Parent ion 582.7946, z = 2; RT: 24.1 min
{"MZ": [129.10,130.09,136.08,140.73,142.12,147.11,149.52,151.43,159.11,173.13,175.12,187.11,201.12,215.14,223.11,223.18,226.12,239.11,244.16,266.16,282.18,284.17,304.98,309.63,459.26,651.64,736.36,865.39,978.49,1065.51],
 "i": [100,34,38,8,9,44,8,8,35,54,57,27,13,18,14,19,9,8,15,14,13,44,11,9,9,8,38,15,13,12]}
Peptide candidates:
1. VSLESTTYHK, 99%
PTMs: none; Calculated mass: 1163.5823 Da; Share of listed intensity explained: 70%; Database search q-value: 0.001; Protein match: Acrosomal protein KIAA1210 (Kiaa1210, E9Q0C6); Location: 459-468; Taxon: Mus musculus; Measured neutral mass: 1163.575 Da
Assigned peaks:
mz,ion
129.10,y1-H2O
173.13,int. SL-CO
147.11,y1
284.17,y2
136.08,immonium Y
736.36,y6
159.11,a2
130.09,y1-NH3
187.11,b2
865.39,y7
266.16,y2-H2O
978.49,y8
282.18,b3-H2O
201.12,int. SL
1065.51,y9

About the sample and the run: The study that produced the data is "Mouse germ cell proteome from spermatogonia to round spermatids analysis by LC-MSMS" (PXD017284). Derived from Mus musculus. The sample: material: male germ cells; fraction: fraction 2. The digestion used trypsin. The mass spectrometer used was Q Exactive HF, with HCD as the fragmentation method.